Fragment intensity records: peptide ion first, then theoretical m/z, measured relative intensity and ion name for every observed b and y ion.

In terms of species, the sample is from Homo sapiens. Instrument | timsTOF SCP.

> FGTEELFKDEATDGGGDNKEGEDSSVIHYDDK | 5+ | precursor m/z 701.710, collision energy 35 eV
- (262.140 529) = y2
- (306.145 781) = b3
- (339.148 470) = y5^2
- (377.167 415) = y3
- (395.690 663) = y6^2
- (435.187 524) = b4
- (445.224 673) = y7^2
- (532.256 579) = y9^2
- (534.256 228) = b9^2
- (540.230 880) = y4
- (564.230 470) = b5
- (589.770 999) = y10^2
- (598.777 509) = b10^2
- (634.296 485) = b11^2
- (677.289 836) = y5
- (677.314 297) = b6
- (682.802 549) = y12^2
- (742.333 549) = b13^2
- (747.323 643) = y13^2
- (790.373 351) = y6
- (799.354 218) = b15^2
- (811.371 559) = y14^2
- (824.383 64) = b7
- (868.392 104) = y15^2
- (954.416 500) = y17^2
- (976.473 311) = y8
- (982.927 465) = y18^2
- (1011.438 356) = y19^2
- (1063.505 351) = y9
- (1067.504 237) = b9
- (1068.951 297) = y20^2
- (1119.475 361) = y21^2
- (1154.994 396) = y22^2
- (1493.639 143) = y13

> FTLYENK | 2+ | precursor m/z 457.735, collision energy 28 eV
- (249.123 295) = b2
- (261.156 406) = y2
- (362.207 301) = b3
- (390.198 393) = y3
- (553.262 481) = y4
- (654.313 240) = b5
- (666.346 999) = y5
- (767.393 261) = y6

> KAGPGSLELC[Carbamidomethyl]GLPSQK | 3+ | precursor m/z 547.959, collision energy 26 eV
- (257.161 166) = b3
- (306.179 294) = b7^2
- (362.203 298) = y3
- (370.701 263) = b8^2
- (395.200 354) = y7^2
- (427.243 248) = b9^2
- (451.742 270) = y8^2
- (459.256 449) = y4
- (498.267 197) = b6
- (507.258 272) = b10^2
- (535.769 340) = b11^2
- (572.340 88) = y5
- (592.311 449) = b12^2
- (611.351 172) = b7
- (629.362 999) = y6
- (721.869 46) = y14^2
- (740.394 639) = b8
- (757.388 166) = y15^2
- (789.392 444) = y7
- (853.478 190) = b9
- (902.476 148) = y8
- (1031.519 139) = y9
- (1070.530 117) = b11

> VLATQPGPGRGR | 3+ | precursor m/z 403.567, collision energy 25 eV
- (284.197 326) = b3
- (348.699 599) = y7^2
- (412.728 545) = y8^2
- (463.252 557) = y9^2
- (489.280 339) = b10^2
- (498.770 999) = y10^2
- (517.791 433) = b11^2
- (555.312 850) = y11^2
- (599.337 376) = y6
- (696.390 454) = y7

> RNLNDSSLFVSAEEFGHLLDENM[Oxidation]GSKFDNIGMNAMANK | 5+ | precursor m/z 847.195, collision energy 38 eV
- (261.156 738) = y2
- (332.193 711) = y3
- (463.233 402) = y4
- (498.278 168) = b4
- (524.265 925) = b9^2
- (534.270 516) = y5
- (613.305 442) = b5
- (648.313 597) = y6
- (700.337 999) = b6
- (787.369 422) = b7
- (900.453 483) = b8
- (1047.522 496) = b9
- (1063.502 959) = y10
- (1187.569 557) = b21^2

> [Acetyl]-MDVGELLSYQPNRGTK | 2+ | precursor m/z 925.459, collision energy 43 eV
- (289.085 549) = b2
- (388.154 999) = b3
- (445.175 212) = b4
- (461.283 556) = y4
- (574.218 483) = b5
- (575.326 576) = y5
- (672.379 522) = y6
- (687.302 602) = b6
- (800.437 542) = y7
- (887.418 212) = b8
- (963.501 542) = y8
- (1050.533 847) = y9
- (1163.617 60) = y10
- (1276.701 490) = y11

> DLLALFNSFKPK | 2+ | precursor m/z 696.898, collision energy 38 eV
- (342.202 549) = b3
- (372.261 602) = y3
- (413.239 999) = b4
- (519.329 403) = y4
- (526.324 666) = b5
- (606.361 117) = y5
- (673.392 397) = b6
- (720.404 368) = y6
- (867.472 637) = y7
- (980.556 240) = y8
- (1051.594 380) = y9
- (1164.678 257) = y10

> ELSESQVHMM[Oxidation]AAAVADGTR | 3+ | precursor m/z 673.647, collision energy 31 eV
- (333.188 259) = y3
- (380.701 530) = y8^2
- (448.215 150) = y4
- (459.209 229) = b4
- (519.252 357) = y5
- (618.321 406) = y6
- (623.787 458) = y12^2
- (673.321 406) = y13^2
- (689.358 319) = y7
- (737.350 394) = y14^2
- (760.395 315) = y8
- (780.867 466) = y15^2
- (786.363 297) = b15^2
- (831.432 252) = y9
- (845.388 237) = y16^2
- (888.904 999) = y17^2

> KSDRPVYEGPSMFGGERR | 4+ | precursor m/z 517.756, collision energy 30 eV
- (331.220 364) = y2
- (342.195 299) = b6^2
- (361.191 722) = y6^2
- (426.711 635) = y7^2
- (470.227 744) = y8^2
- (487.262 451) = b4
- (516.759 640) = b9^2
- (517.284 413) = y4
- (518.753 999) = y9^2
- (547.264 983) = y10^2
- (565.285 386) = b10^2
- (574.306 396) = y5
- (584.315 423) = b5
- (608.801 592) = b11^2
- (611.785 896) = y11^2
- (683.383 195) = b6
- (693.317 706) = y12^2
- (721.374 510) = y6
- (742.851 445) = y13^2
- (776.367 125) = b14^2
- (791.378 521) = y14^2
- (852.414 402) = y7
- (939.447 527) = y8
- (1032.511 277) = b9
- (1036.499 315) = y9

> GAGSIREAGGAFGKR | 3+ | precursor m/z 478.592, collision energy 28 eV
- (254.156 539) = y4^2
- (289.674 999) = y5^2
- (303.214 354) = y2
- (318.185 464) = y6^2
- (360.235 649) = y3
- (386.203 464) = b5
- (507.304 160) = y4
- (537.770 392) = b12^2
- (578.341 253) = y5
- (581.328 489) = y11^2
- (624.844 628) = y12^2
- (635.362 51) = y6
- (653.355 704) = y13^2
- (671.347 417) = b7
- (688.873 683) = y14^2
- (692.384 287) = y7
- (742.384 333) = b8
- (763.421 375) = y8
- (799.406 240) = b9
- (856.427 190) = b10

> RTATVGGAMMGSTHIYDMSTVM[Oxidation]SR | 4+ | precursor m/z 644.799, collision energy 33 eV
- (322.180 787) = b7^2
- (409.186 513) = y3
- (430.241 769) = b4
- (529.309 619) = b5
- (609.302 999) = y5
- (609.778 212) = y10^2
- (643.352 433) = b7
- (679.819 707) = b14^2
- (696.334 866) = y6
- (714.389 742) = b8
- (800.858 990) = y14^2
- (827.375 460) = y7
- (845.430 539) = b9
- (875.406 831) = b17^2

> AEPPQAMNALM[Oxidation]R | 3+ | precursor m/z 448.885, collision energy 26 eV
- (298.140 599) = b3
- (322.154 491) = y2
- (411.702 851) = y7^2
- (435.238 617) = y3
- (506.276 542) = y4
- (523.251 480) = b5
- (524.257 394) = y9^2
- (572.784 999) = y10^2
- (594.288 856) = b6
- (620.318 354) = y5
- (725.329 440) = b7
- (751.359 171) = y6
- (822.396 297) = y7
- (839.372 314) = b8
- (950.455 417) = y8
- (1047.507 137) = y9

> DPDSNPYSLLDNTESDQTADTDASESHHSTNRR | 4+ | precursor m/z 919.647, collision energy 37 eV
- (328.114 462) = b3
- (415.146 347) = b4
- (529.189 999) = b5
- (626.242 398) = b6
- (698.819 375) = y12^2
- (749.343 550) = y13^2
- (789.305 481) = b7
- (806.857 426) = y14^2
- (842.375 699) = y15^2
- (876.337 412) = b8
- (892.899 527) = y16^2
- (956.928 236) = y17^2
- (989.421 486) = b9
- (1014.442 532) = y18^2
- (1057.958 426) = y19^2
- (1102.505 328) = b10
- (1122.479 680) = y20^2
- (1173.003 407) = y21^2
- (1217.532 120) = b11
- (1287.538 518) = y23^2
- (1344.080 351) = y24^2